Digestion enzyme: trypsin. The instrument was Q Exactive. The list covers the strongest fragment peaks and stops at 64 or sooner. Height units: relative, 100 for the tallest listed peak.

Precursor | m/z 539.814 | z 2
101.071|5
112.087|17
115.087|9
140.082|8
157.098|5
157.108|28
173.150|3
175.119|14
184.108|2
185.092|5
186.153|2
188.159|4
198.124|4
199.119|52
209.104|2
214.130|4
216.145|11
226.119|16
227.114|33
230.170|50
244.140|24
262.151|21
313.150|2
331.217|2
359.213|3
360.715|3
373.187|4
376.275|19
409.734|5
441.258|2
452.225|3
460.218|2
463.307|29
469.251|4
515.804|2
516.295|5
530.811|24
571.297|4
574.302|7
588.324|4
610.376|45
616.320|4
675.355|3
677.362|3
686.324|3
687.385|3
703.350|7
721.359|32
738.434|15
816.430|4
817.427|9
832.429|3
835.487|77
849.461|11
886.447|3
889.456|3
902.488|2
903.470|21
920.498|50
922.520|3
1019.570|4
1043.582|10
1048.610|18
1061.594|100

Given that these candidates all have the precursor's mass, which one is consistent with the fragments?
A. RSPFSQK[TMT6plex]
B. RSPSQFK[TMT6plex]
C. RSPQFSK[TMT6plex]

C, i.e. RSPQFSK[TMT6plex].

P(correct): 99%
Peak assignments: 101.071 -> Q immonium; 112.087 -> R-NH3 immonium; 216.145 -> a2; 227.114 -> b2-NH3; 230.170 -> intact tag; 244.140 -> b2; 313.150 -> int(SPQ); 360.715 -> y4-H2O 2+; 373.187 -> int(PQF); 376.275 -> y1; 409.734 -> y5-NH3 2+; 441.258 -> a4; 452.225 -> b4-NH3; 460.218 -> int(SPQF); 463.307 -> y2; 469.251 -> b4; 530.811 -> precursor-H2O 2+; 588.324 -> a5; 610.376 -> y3; 616.320 -> b5; 675.355 -> a6; 686.324 -> b6-NH3; 703.350 -> b6; 738.434 -> y4; 835.487 -> y5; 922.520 -> y6